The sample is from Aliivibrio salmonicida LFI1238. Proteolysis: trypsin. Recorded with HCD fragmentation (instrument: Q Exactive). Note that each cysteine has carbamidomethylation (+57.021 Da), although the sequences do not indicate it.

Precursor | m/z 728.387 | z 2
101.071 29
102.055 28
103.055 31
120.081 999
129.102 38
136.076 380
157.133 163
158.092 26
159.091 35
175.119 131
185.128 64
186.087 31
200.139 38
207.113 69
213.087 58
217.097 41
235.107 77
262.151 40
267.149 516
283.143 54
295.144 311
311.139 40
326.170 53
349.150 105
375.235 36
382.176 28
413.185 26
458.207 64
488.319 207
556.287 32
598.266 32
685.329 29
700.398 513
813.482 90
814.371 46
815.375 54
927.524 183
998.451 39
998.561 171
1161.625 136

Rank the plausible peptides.
FFYANLPDILSR
Assignment confidence: 99%

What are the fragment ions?
120.081 immonium F | 136.076 immonium Y | 158.092 y1-NH3 | 175.119 y1 | 186.087 internal AN | 207.113 internal YA-CO | 213.087 internal PD | 235.107 internal YA | 262.151 y2 | 267.149 a2 | 283.143 internal FY-CO | 295.144 b2 | 311.139 internal FY | 326.170 internal LPD | 349.150 internal YAN | 375.235 y3 | 382.176 internal FYA | 458.207 b3 | 488.319 y4 | 700.398 y6 | 813.482 y7 | 927.524 y8 | 998.561 y9 | 1161.625 y10

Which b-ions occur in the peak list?
b2 and b3.